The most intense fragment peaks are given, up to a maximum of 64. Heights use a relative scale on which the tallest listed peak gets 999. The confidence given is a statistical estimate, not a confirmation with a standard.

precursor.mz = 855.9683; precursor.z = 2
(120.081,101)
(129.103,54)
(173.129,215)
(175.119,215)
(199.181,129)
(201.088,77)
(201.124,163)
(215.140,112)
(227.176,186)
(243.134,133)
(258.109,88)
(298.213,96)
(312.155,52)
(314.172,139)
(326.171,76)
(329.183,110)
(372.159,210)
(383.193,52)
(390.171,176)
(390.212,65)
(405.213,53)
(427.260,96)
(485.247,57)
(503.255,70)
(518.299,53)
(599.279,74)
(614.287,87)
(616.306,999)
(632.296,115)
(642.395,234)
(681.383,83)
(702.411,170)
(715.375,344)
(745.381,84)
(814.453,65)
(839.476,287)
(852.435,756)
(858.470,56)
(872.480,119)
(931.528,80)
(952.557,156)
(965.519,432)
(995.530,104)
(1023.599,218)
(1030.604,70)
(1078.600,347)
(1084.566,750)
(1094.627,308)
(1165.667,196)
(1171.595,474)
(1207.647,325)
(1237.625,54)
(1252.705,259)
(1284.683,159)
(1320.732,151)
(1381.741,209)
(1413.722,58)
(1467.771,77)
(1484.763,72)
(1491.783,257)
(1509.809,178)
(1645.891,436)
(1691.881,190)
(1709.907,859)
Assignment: LLAELSPDTEPGITVR - 0.99
Calculated monoisotopic mass: 1709.9200 Da; Precursor error: +1.2 ppm; Bonds covered: 8 of 15; Measured neutral mass: 1709.922 Da; Order not shown by the fragments: P7-D8, T9-E10, P11-V15
Peaks accounted for:
(120.081,101) [none]
(129.103,54) [none]
(173.129,215) [none]
(175.119,215) [y1]
(199.181,129) [a2]
(201.088,77) [none]
(201.124,163) [none]
(215.140,112) [none]
(227.176,186) [b2]
(243.134,133) [none]
(258.109,88) [none]
(298.213,96) [b3]
(312.155,52) [none]
(314.172,139) [internal-LAE]
(326.171,76) [none]
(329.183,110) [none]
(372.159,210) [none]
(383.193,52) [none]
(390.171,176) [none]
(390.212,65) [none]
(405.213,53) [none]
(427.260,96) [b4]
(485.247,57) [none]
(503.255,70) [none]
(518.299,53) [none]
(599.279,74) [none]
(614.287,87) [none]
(616.306,999) [none]
(632.296,115) [none]
(642.395,234) [y6]
(681.383,83) [none]
(702.411,170) [none]
(715.375,344) [none]
(745.381,84) [none]
(814.453,65) [none]
(839.476,287) [none]
(852.435,756) [none]
(858.470,56) [none]
(872.480,119) [y8]
(931.528,80) [none]
(952.557,156) [none]
(965.519,432) [none]
(995.530,104) [none]
(1023.599,218) [none]
(1030.604,70) [none]
(1078.600,347) [none]
(1084.566,750) [y10]
(1094.627,308) [none]
(1165.667,196) [none]
(1171.595,474) [y11]
(1207.647,325) [none]
(1237.625,54) [none]
(1252.705,259) [none]
(1284.683,159) [y12]
(1320.732,151) [none]
(1381.741,209) [none]
(1413.722,58) [y13]
(1467.771,77) [none]
(1484.763,72) [y14]
(1491.783,257) [none]
(1509.809,178) [none]
(1645.891,436) [none]
(1691.881,190) [none]
(1709.907,859) [none]

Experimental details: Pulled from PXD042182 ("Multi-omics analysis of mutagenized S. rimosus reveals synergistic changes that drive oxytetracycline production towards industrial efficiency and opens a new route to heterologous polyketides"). Species sampled: Streptomyces rimosus subsp. rimosus. Glass-bead lysis in ammonium bicarbonate, trifluoroethanol, DTT/iodoacetamide, trypsin digestion, SepPak cleanup; nanoLC C18 67 min gradient on Q Exactive Plus, data-dependent top 10 HCD; MaxQuant label-free quantification. Experimental condition: material: cells. The peptides result from digestion with trypsin. These are deconvoluted peaks, so an ion of higher charge, the precursor included, can appear at its 1+ m/z.